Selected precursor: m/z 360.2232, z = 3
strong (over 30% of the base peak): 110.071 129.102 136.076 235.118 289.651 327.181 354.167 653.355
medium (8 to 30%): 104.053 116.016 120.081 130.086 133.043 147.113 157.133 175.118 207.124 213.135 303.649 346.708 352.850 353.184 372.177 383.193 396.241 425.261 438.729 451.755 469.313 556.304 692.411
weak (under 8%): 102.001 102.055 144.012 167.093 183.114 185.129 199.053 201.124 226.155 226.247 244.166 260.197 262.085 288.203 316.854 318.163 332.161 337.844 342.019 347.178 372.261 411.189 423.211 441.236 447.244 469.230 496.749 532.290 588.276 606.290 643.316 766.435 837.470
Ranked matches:
  LKALPMHIR (99%)
Chemical formula: C49H87N15O10S; Calculated mass: 1077.6481 Da; Mass error: -0.3 ppm; Explained intensity: 24%; Backbone bonds with an ion: 7 of 8; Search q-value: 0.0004; Taxon: Bos taurus; Observed mass: 1077.648 Da; Order not fixed by the main ion series: L1-K2
Assigned peaks: {"y1": 175.118, "y2": 288.203, "y3": 425.261, "y3²⁺": 213.135, "y4": 556.304, "y5": 653.355, "y5²⁺": 327.181, "y6": 766.435, "y7": 837.470, "Imm-M": 104.053, "Imm-H": 110.071}

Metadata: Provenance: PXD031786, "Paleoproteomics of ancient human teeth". The sample material stems from Homo sapiens. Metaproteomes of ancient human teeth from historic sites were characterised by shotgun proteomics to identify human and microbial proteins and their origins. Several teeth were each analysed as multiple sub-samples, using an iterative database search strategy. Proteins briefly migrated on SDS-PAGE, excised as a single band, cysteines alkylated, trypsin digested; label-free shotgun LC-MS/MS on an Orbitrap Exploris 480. Sample conditions: material: ancient tooth. The protease here was trypsin. The spectra were recorded on Orbitrap Exploris 480.